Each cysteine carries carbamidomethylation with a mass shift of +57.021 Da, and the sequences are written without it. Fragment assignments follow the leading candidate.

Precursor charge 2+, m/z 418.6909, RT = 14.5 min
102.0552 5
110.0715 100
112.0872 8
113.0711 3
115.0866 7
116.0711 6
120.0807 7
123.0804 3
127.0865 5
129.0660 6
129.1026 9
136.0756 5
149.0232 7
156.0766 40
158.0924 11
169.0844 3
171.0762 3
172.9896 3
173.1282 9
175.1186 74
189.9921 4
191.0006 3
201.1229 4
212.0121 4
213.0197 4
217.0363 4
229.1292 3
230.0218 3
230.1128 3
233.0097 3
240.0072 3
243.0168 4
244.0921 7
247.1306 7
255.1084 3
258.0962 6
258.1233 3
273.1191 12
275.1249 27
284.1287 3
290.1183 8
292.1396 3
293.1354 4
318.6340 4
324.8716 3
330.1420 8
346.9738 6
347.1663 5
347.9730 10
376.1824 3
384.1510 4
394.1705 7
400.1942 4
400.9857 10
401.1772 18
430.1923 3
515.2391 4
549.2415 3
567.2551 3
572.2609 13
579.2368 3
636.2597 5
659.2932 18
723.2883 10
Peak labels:
ion	m/z
y1 +R	175.1186
y4 +PCM(ox)	579.2368
y4++	290.1183
y5 +G	636.2597
y5++	318.6340
y6 +S	723.2883
b2 +IS	201.1229
y1-NH3	158.0924
y4-CH4SO	515.2391
y4-CH4SO++	258.1233
y5-CH4SO	572.2609
y6-CH4SO	659.2932
a2	173.1282
imm. R-NH3	112.0872
Putative IDs: {"ISGPCM(ox)R": "probable"}
Modified residues: oxidation on M6
Chemical formula: C32H57N11O11S2
Calculated mass: 835.3680 Da
Error: -1.0 ppm
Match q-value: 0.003
Neutral mass: 835.367 Da
Order taken from the database: P4-M6

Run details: Source organism: Arabidopsis thaliana. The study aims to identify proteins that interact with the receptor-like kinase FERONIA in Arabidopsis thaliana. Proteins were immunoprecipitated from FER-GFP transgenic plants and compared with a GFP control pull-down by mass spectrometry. Enzymatic digestion was performed using trypsin. MS instrument: Q Exactive HF-X | fragmentation: HCD.